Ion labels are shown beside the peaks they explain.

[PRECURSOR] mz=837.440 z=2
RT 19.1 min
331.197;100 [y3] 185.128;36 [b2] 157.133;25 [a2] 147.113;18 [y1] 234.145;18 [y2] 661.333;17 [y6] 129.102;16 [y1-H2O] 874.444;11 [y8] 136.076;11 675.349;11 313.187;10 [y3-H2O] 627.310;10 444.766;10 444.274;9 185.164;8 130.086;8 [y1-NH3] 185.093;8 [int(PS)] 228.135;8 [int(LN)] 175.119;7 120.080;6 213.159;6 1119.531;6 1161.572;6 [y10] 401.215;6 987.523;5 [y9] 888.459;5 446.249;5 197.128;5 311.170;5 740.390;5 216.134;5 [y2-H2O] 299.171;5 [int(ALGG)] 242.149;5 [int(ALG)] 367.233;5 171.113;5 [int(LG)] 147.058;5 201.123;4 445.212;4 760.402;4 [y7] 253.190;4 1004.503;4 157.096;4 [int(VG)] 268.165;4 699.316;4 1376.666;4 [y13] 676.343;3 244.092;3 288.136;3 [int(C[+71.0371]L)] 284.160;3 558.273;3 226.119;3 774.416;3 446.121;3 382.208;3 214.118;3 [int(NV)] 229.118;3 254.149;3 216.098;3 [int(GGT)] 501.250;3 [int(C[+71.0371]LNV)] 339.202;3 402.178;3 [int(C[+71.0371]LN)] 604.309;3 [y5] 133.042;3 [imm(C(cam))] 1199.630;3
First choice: LALGGTC[+71.0371]LNVGC[+57.0215]IPSK (confidence 0.90)
Formula: C71H124N20O22S2
Matched intensity: 64%
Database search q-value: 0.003
Neutral mass: 1672.865 Da

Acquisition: The proteins had been digested by trypsin. Mass spectrometer Q Exactive, fragmentation HCD.